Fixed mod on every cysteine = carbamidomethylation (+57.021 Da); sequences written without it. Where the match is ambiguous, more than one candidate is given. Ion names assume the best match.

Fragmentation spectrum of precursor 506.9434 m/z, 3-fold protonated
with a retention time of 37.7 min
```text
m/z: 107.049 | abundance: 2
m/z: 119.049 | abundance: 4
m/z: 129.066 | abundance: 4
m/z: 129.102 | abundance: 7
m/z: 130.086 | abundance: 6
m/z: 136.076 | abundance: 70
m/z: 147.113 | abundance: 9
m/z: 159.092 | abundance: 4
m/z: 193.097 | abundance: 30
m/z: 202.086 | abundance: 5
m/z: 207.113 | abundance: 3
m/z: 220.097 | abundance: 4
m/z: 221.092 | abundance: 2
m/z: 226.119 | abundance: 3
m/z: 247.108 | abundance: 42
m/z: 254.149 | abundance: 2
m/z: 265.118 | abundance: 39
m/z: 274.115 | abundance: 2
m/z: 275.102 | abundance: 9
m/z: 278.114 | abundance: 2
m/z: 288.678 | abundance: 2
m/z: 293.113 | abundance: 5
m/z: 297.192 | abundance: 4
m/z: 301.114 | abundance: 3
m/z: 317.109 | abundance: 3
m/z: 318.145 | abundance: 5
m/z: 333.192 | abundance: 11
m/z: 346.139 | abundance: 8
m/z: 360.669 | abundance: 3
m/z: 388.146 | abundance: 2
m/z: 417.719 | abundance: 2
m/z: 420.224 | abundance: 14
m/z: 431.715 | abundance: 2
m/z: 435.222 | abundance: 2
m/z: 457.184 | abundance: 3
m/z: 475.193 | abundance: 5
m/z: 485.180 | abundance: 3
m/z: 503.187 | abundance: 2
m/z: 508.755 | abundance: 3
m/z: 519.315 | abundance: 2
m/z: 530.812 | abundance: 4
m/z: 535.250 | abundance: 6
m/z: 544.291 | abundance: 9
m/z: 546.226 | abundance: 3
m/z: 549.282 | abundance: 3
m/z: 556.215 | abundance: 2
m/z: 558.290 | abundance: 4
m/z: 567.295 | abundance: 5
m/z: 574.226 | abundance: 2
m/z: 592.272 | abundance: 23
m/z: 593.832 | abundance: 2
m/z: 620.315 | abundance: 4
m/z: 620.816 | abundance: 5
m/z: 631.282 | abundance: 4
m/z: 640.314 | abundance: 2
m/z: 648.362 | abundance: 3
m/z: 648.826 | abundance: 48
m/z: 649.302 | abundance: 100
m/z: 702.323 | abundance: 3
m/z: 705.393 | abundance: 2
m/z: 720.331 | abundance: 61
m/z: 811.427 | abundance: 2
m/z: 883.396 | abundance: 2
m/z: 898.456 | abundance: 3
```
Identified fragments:
147.113 y1
519.315 y5
648.362 y6
811.427 y7
898.456 y8
297.192 b3
129.102 y1-H2O
130.086 y1-NH3
136.076 immonium Y
ID: PAKPQVSYETTAVK (prob. 0.70)
Observed mass: 1517.808 Da

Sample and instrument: The origin of the sample is Segatella baroniae B14. Experimental condition: strain: B14; material: cells; medium: M2-B. The digest was prepared with trypsin. Fragmentation was carried out by HCD, with Q Exactive HF as the instrument.